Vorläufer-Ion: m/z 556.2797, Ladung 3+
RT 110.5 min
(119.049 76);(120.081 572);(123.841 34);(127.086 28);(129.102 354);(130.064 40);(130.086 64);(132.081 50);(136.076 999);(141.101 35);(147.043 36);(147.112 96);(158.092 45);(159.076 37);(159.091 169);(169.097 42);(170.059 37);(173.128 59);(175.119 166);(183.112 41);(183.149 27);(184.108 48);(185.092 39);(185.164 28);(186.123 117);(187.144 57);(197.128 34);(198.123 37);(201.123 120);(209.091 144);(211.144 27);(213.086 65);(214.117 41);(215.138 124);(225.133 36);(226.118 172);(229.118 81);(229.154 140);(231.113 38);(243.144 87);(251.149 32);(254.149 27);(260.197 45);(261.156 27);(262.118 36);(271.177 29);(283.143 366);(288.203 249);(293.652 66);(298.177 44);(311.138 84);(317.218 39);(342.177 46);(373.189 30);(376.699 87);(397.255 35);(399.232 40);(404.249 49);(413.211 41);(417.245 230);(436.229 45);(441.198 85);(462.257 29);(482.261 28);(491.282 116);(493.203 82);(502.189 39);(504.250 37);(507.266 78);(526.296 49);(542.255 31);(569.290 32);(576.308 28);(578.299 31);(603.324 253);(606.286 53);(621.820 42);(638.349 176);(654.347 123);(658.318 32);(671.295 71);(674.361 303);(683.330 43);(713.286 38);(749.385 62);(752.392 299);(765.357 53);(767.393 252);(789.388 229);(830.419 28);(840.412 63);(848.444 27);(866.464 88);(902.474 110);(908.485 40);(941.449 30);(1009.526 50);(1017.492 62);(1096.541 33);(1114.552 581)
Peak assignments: [(175.119, "y1 +R"), (288.203, "y2 +L"), (417.245, "y3 +E"), (603.324, "y4 +W"), (674.361, "y5 +A"), (789.388, "y6 +D"), (902.474, "y7 +I"), (1017.492, "y8 +D"), (1114.552, "y9 +P"), (311.138, "b2 +YF"), (765.357, "b6"), (158.092, "y1-NH3"), (271.177, "y2-NH3"), (399.232, "y3-H2O"), (293.652, "y4-NH3(2+)"), (1096.541, "y9-H2O"), (283.143, "a2"), (185.092, "internal PD-CO"), (201.123, "internal DI-CO"), (213.086, "internal PD"), (229.118, "internal DI"), (243.144, "internal NK"), (262.118, "internal FN"), (441.198, "internal PDID"), (502.189, "internal DAWE"), (120.081, "imm F"), (136.076, "imm Y"), (159.091, "imm W")]
First choice: YFNKPDIDAWELR
Match probability: 99%
Mods: none
Calculated monoisotopic mass: 1665.8151 Da
Error: +1.3 ppm
Matched intensity: 52%
Bond coverage: 10 of 12
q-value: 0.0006
Stretches of unproven order: Y1-F2, N3-K4

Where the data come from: The biological source of the sample is Mus musculus. The sample: genotype: wild type. Protease: trypsin. Mass spectrometer: Q Exactive Plus. Fragmentation method: HCD.